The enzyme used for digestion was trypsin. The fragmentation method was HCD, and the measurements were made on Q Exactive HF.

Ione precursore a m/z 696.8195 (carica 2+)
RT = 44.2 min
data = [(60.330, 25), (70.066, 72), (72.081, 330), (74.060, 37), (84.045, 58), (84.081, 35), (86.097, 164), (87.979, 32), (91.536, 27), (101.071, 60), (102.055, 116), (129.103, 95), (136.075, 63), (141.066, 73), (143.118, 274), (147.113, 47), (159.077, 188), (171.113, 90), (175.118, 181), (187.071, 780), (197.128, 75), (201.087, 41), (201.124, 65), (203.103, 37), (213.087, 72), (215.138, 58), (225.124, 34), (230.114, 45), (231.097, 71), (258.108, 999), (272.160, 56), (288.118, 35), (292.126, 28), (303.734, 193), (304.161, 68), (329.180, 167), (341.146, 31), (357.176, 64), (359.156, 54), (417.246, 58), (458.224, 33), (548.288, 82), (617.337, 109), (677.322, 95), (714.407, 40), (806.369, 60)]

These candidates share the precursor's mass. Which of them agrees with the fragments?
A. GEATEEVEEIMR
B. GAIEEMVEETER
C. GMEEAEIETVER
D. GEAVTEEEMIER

Final answer: D, GEAVTEEEMIER. Number of matched b and y ions: 6 for A, 2 for B, 2 for C and 10 for D.

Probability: 0.99
Peak labels:
b3	258.11
b2	187.07
immonium V	72.08
internal AV-CO	143.12
a2	159.08
y1	175.12
a4	329.18
immonium L/I	86.10
immonium E	102.06
y5	677.32
internal AV	171.11
y4	548.29
internal TE-H2O	213.09
internal TE	231.10
y2	304.16
internal VT	201.12
b4	357.18
y6	806.37
immonium E-H2O	84.05
y3	417.25
internal AVT	272.16
a3	230.11
internal EA	201.09
internal TE-CO	203.10
immonium T	74.06
b5	458.22